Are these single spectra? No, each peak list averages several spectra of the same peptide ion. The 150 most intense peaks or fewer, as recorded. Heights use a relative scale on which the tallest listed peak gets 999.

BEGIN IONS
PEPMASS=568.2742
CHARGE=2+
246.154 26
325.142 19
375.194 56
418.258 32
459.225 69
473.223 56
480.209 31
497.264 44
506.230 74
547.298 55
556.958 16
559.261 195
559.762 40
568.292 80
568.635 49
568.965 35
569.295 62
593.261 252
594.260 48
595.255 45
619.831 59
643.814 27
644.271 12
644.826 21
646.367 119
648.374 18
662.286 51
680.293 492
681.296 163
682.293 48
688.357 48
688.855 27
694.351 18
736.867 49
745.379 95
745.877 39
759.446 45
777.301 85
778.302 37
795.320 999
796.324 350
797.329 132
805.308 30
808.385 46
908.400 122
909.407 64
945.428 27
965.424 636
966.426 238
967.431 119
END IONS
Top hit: GLGLDSSMEAR (very strong, 99%)
Calculated mass: 1134.5339 Da | Share of listed intensity explained: 77%
Fragment matches: y2+ = 246.154; y3+ = 375.194; y4+ = 506.230; p-H2O++ = 559.261; p-H2O++ M+1 = 559.762; y5+ = 593.261; y5+ M+1 = 594.260; y6-H2O+ = 662.286; y6+ = 680.293; y6+ M+1 = 681.296; y6+ M+2 = 682.293; y7-H2O+ = 777.301; y7-H2O+ M+1 = 778.302; y7+ = 795.320; y7+ M+1 = 796.324; y7+ M+2 = 797.329; y8+ = 908.400; y8+ M+1 = 909.407; y9+ = 965.424; y9+ M+1 = 966.426; y9+ M+2 = 967.431

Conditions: Species sampled: Zea mays. Note that fragmentation was by CID.